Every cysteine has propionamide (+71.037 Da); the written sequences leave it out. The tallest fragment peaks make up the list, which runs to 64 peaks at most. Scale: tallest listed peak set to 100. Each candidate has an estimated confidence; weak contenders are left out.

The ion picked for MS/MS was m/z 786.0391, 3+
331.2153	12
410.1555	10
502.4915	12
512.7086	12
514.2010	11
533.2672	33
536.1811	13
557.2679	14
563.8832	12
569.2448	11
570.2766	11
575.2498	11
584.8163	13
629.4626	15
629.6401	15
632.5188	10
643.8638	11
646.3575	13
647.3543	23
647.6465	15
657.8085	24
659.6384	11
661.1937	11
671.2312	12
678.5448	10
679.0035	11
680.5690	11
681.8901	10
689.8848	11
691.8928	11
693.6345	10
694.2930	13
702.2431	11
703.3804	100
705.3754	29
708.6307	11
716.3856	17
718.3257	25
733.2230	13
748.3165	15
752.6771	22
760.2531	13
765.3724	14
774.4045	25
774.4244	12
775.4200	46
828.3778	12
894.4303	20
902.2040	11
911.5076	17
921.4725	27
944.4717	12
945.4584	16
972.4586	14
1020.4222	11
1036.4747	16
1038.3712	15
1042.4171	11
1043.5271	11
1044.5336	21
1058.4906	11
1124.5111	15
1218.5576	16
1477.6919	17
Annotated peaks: 533.2672: y5 | 570.2766: y11²⁺ | 646.3575: y6 | 703.3804: y7 | 718.3257: b12²⁺ | 774.4045: y8 | 921.4725: y9 | 1043.5271: b9
Suggested sequence: KICALDDNVCM(ox)AFAGLTADAR
Confidence: 90%
Formula: C98H162N28O33S3
Mass error: -2.8 ppm
Cleavages seen: 7 of 20
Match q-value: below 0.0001
From protein: Proteasome subunit alpha type-7 (PSMA7, O14818)
Location: 61-81
Species: Homo sapiens
Residues whose order the peaks leave open: K1-V9, M11-A12, T17-R21

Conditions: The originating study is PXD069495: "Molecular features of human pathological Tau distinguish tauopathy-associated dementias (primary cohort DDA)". The sample originates from Homo sapiens. Sample conditions: material: cerebral cortex; clinical group: Alzheimer disease; extract: sarkosyl-insoluble fraction. Digested with trypsin. Instrument used: timsTOF Pro.